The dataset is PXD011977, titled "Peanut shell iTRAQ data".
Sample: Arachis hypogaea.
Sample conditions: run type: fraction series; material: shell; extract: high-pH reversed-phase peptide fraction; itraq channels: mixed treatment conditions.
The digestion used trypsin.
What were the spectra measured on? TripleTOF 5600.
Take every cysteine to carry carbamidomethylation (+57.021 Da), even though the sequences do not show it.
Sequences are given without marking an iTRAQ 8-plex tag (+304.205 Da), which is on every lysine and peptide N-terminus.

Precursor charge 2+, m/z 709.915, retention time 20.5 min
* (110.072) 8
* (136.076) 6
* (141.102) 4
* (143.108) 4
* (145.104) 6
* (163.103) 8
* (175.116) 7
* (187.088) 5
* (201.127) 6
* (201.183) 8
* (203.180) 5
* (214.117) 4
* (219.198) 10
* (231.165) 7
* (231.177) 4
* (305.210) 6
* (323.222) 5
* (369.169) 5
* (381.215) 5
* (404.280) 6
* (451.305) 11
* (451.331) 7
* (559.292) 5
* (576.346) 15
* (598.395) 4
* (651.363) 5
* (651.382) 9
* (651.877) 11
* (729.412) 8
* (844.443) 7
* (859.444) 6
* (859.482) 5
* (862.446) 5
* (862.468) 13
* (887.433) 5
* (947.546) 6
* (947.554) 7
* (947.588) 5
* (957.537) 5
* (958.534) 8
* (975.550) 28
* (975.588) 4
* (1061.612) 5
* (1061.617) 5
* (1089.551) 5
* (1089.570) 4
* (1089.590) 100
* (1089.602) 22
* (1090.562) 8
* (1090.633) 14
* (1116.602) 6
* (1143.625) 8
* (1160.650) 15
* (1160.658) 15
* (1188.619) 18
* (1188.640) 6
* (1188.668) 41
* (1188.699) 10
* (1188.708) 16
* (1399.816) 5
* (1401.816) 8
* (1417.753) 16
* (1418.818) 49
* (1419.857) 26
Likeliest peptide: RDGQTLNVLV - 0.99
Mods: only the fixed ones
Elemental formula: C54[13C]7H107N18[15N]O19
Theoretical neutral mass: 1417.8196 Da
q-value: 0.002
Observed mass: 1417.815 Da
Peak annotations: 576.346: b2; 651.382: b9²⁺; 844.443: b5-H2O; 862.468: b5; 957.537: b6-H2O; 958.534: y9; 975.550: b6; 1089.590: b7; 1188.668: b8